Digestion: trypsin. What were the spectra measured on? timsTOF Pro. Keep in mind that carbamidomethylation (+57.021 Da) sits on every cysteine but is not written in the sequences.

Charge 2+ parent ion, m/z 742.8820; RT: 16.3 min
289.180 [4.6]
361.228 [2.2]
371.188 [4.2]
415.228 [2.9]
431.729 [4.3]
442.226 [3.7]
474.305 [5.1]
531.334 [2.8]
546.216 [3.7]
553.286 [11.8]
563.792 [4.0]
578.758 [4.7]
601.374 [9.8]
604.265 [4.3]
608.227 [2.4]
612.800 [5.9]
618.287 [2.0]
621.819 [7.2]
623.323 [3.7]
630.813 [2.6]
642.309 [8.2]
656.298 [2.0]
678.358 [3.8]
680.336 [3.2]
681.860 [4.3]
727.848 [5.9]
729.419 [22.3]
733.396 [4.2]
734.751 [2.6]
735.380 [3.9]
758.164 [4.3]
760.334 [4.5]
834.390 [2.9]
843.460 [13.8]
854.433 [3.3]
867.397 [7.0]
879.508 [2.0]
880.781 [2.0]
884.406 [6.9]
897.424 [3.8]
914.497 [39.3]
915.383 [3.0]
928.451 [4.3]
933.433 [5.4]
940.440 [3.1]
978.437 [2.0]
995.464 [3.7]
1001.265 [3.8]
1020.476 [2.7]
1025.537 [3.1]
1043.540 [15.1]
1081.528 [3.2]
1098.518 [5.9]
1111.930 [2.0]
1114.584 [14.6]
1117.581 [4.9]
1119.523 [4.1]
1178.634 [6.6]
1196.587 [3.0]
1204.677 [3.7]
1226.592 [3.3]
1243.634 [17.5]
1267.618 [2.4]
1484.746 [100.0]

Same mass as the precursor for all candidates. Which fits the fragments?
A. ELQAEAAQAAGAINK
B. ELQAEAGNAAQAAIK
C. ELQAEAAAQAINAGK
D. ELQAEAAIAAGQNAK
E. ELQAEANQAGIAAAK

E.

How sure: secure, 99%
Identified fragments:
m/z 289.180: y3+
m/z 371.188: b3+
m/z 442.226: b4+
m/z 621.819: y13++
m/z 642.309: b6+
m/z 678.358: y14++
m/z 729.419: y8+
m/z 843.460: y9+
m/z 884.406: b8+
m/z 914.497: y10+
m/z 1025.537: y11-H2O+
m/z 1043.540: y11+
m/z 1114.584: y12+
m/z 1196.587: b12+
m/z 1267.618: b13+